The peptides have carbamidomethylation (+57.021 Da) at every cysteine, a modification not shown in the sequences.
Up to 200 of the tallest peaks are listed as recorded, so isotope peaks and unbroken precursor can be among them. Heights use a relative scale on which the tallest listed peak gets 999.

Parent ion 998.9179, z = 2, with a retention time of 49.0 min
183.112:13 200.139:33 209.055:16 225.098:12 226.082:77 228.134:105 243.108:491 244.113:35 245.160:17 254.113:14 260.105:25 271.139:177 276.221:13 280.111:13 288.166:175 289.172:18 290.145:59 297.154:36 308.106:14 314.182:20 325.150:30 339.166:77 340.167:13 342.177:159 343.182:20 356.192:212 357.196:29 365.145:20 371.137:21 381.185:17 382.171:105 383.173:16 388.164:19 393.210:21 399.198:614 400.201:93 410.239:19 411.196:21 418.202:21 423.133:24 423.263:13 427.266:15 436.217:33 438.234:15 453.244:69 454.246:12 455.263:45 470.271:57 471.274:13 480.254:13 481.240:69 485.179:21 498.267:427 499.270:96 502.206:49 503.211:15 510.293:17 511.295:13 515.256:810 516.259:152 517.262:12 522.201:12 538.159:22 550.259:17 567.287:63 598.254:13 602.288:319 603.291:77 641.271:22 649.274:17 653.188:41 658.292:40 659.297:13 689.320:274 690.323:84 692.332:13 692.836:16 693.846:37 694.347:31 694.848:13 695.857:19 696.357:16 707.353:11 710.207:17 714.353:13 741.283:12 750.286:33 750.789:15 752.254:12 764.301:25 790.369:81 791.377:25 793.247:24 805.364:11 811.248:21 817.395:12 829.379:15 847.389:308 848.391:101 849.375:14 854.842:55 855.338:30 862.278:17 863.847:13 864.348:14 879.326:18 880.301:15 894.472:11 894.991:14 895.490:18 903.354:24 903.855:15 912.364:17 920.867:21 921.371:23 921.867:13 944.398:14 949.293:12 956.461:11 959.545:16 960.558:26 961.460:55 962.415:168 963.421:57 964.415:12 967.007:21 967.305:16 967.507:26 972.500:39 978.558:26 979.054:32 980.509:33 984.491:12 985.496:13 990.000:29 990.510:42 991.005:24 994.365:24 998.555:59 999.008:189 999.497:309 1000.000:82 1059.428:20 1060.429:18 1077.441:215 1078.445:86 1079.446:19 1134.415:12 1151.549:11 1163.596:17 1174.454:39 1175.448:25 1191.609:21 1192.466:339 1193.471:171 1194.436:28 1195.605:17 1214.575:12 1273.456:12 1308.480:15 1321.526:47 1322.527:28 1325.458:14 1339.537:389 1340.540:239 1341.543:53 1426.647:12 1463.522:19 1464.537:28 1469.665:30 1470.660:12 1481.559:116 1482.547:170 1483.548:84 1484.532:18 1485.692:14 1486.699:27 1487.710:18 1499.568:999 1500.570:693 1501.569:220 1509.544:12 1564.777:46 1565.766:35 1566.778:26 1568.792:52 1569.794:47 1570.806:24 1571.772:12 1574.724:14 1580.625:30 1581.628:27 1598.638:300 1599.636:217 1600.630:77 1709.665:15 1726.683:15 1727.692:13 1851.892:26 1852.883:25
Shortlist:
- (carb)-LNQVCFDDDGTSSPQDR [99%]
Chemical formula: C79H121N25O34S; Mass error: -0.8 ppm; Backbone bonds with an ion: 15 of 16; Protein's organism: Homo sapiens; Precursor neutral mass: 1995.821 Da; Residues whose order the peaks leave open: D16-R17
Peak labels: 200.139 (int(QV-CO)), 228.134 (int(QV)), 243.108 (int(NQ)), 244.113 (int(NQ) 13C), 254.113 (b2-NH3+), 260.105 (int(VC)), 271.139 (b2+), 280.111 (int(CF-CO)), 290.145 (y2+), 308.106 (int(CF)), 342.177 (int(NQV)), 343.182 (int(NQV) 13C), 381.185 (b3-H2O+), 382.171 (b3-NH3+), 383.173 (b3-NH3+ 13C), 388.164 (int(QVC)), 399.198 (b3+), 400.201 (b3+ 13C), 418.202 (y3+), 423.133 (int(CFD)), 470.271 (a4+), 471.274 (a4+ 13C), 480.254 (b4-H2O+), 481.240 (b4-NH3+), 498.267 (b4+), 499.270 (b4+ 13C), 502.206 (int(NQVC)), 503.211 (int(NQVC) 13C), 515.256 (y4+), 516.259 (y4+ 13C), 517.262 (y4+ 13C2), 522.201 (int(VCFD)), 538.159 (int(CFDD)), 602.288 (y5+), 603.291 (y5+ 13C), 641.271 (b5-NH3+), 658.292 (b5+), 659.297 (b5+ 13C), 689.320 (y6+), 690.323 (y6+ 13C), 741.283 (y13-H2O++), 750.286 (y13++), 750.789 (y13++ 13C), 790.369 (y7+), 791.377 (y7+ 13C), 805.364 (b6+), 829.379 (y8-H2O+), 847.389 (y8+), 848.391 (y8+ 13C), 854.842 (y15-H2O++), 855.338 (y15-H2O++ 13C), 863.847 (y15++), 864.348 (y15++ 13C), 912.364 (y16-NH3++), 920.867 (y16++), 921.371 (y16++ 13C), 921.867 (y16++ 13C2), 944.398 (y9-H2O+), 962.415 (y9+), 963.421 (y9+ 13C), 1059.428 (y10-H2O+), 1060.429 (y10-H2O+ 13C), 1077.441 (y10+), 1078.445 (y10+ 13C), 1079.446 (y10+ 13C2), 1174.454 (y11-H2O+), 1175.448 (y11-H2O+ 13C), 1192.466 (y11+), 1193.471 (y11+ 13C), 1321.526 (y12-H2O+), 1322.527 (y12-H2O+ 13C), 1339.537 (y12+), 1340.540 (y12+ 13C), 1341.543 (y12+ 13C2), 1481.559 (y13-H2O+), 1482.547 (y13-NH3+), 1483.548 (y13-NH3+ 13C), 1499.568 (y13+), 1500.570 (y13+ 13C), 1501.569 (y13+ 13C2), 1580.625 (y14-H2O+), 1581.628 (y14-H2O+ 13C), 1598.638 (y14+), 1599.636 (y14+ 13C), 1600.630 (y14+ 13C2), 1709.665 (y15-NH3+), 1726.683 (y15+), 1727.692 (y15+ 13C)

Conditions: The analysed material came from Homo sapiens. The sample: strain: BT-474; material: cultured breast cancer cells; extract: full proteome, hydrophilic strong anion exchange fractionation; fraction: 17. Peptides were generated by digestion with trypsin. Fragmentation was done with HCD.